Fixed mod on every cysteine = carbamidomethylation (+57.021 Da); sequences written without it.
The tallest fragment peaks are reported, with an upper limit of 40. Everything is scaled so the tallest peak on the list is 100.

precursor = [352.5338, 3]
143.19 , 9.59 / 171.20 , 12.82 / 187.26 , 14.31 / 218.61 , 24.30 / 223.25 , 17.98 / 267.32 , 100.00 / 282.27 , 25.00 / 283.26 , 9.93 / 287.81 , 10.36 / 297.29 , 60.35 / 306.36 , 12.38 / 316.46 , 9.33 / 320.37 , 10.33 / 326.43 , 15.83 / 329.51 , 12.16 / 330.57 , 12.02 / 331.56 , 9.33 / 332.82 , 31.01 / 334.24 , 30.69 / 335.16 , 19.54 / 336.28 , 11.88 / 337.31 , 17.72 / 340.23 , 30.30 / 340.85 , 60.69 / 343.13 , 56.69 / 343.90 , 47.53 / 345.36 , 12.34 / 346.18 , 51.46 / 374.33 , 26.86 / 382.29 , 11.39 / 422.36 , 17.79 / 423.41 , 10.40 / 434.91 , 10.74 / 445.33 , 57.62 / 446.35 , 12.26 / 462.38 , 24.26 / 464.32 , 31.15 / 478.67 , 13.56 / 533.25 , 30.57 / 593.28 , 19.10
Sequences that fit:
* ERPVEAVQK (85%)
Elemental formula: C45H78N14O15
Calculated mass: 1054.5771 Da
Mass error: +2.3 ppm
Share of listed intensity explained: 15%
Backbone bonds with an ion: 4 of 8
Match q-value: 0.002
Ion assignments: 374.33 (y3 +VQK), 445.33 (y4 +A), 223.25 (y4 2+), 287.81 (y5 2+ +E), 337.31 (y6 2+ +V), 306.36 (b5 2+), 446.35 (y4 13C)

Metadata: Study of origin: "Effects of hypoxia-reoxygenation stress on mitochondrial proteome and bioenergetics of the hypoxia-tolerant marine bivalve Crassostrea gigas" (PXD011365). Derived from Magallana gigas. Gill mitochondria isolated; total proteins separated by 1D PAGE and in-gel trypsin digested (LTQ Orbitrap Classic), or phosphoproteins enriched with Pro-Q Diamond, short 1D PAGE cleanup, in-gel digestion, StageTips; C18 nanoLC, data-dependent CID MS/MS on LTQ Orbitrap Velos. Conditions of this sample: material: gill mitochondria; extract: phosphoprotein-enriched mitochondrial proteins. The sample was digested using trypsin. Fragment tolerance: 0.5 m/z.